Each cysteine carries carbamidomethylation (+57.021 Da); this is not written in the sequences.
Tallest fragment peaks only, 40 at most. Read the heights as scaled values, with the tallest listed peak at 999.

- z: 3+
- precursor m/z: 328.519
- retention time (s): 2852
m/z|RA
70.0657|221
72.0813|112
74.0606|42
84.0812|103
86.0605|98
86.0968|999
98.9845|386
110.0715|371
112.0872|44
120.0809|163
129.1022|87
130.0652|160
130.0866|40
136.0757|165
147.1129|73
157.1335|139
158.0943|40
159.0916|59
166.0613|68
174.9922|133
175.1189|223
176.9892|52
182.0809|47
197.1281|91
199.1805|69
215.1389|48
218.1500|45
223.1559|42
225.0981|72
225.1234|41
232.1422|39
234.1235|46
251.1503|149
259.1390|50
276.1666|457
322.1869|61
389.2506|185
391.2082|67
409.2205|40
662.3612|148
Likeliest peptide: ALHSWLTR
Confidence in the match: 0.99
Modifications: none; Chemical formula: C45H70N14O11; Calculated mass: 982.5348 Da; Explained intensity: 61%; Cleavages seen: 5 of 7; Residues the ladder does not order: A1-H3
Matched peaks:
74.06,imm. T
86.10,imm. L/I
110.07,imm. H
112.09,imm. R-NH3
157.13,a2+
158.09,y1-NH3+
159.09,imm. W
175.12,y1+
197.13,internal LT-H2O
215.14,internal LT
223.16,internal LH-CO
225.10,internal HS
251.15,internal LH
259.14,y2-NH3+
276.17,y2+
322.19,b3+
389.25,y3+
391.21,b4-H2O+
409.22,b4+
662.36,y5+

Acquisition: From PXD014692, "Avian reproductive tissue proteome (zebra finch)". The sample material stems from Taeniopygia guttata. Sample details: run type: fraction series; extract: RIPA buffer protein extract, SDS-PAGE in-gel tryptic digest. The protease here was trypsin. Mass spectrometer: Q Exactive. Fragmentation method: HCD.